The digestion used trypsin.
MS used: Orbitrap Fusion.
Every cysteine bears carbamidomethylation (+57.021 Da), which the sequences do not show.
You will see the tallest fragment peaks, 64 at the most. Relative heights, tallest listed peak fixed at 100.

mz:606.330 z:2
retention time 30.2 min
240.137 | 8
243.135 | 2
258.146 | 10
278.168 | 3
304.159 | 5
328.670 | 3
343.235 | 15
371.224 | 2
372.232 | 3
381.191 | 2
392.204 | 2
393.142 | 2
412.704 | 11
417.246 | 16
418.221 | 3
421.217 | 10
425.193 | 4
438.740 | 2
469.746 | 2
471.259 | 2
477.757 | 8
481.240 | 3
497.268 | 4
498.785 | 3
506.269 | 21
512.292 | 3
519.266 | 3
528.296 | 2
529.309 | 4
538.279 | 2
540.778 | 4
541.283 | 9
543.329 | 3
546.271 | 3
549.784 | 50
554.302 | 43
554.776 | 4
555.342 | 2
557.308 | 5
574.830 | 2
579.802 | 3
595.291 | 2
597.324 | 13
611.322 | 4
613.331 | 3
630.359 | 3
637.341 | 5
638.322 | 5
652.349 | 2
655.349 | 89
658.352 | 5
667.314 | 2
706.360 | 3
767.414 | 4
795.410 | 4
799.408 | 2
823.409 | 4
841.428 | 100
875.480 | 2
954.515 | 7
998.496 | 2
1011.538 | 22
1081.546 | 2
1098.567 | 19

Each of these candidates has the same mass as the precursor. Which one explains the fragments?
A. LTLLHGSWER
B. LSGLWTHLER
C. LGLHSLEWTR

The answer is B.

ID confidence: 99%
Peak identities:
| m/z | ion |
|---|---|
| 841.428 | y6 |
| 655.349 | y5 |
| 549.784 | y9(2+) |
| 554.302 | y4 |
| 1011.538 | y8 |
| 506.269 | y8(2+) |
| 1098.567 | y9 |
| 417.246 | y3 |
| 343.235 | a4 |
| 597.324 | precursor-18(2+) |
| 412.704 | y6-17(2+) |
| 421.217 | y6(2+) |
| 258.146 | b3 |
| 541.283 | y9-17(2+) |
| 477.757 | y7(2+) |
| 240.137 | b3-18 |
| 954.515 | y7 |
| 658.352 | b6 |
| 304.159 | y2 |
| 557.308 | b5 |
| 638.322 | y5-17 |
| 637.341 | y5-18 |
| 425.193 | internal WTH |
| 497.268 | y8-18(2+) |
| 823.409 | y6-18 |
| 795.410 | b7 |
| 767.414 | a7 |
| 529.309 | a5 |
| 540.778 | y9-18(2+) |
| 630.359 | a6 |
| 481.240 | internal THLE |
| 519.266 | b9(2+) |
| 371.224 | b4 |
| 1081.546 | y9-17 |
| 538.279 | internal LWTH |
| 243.135 | internal LE |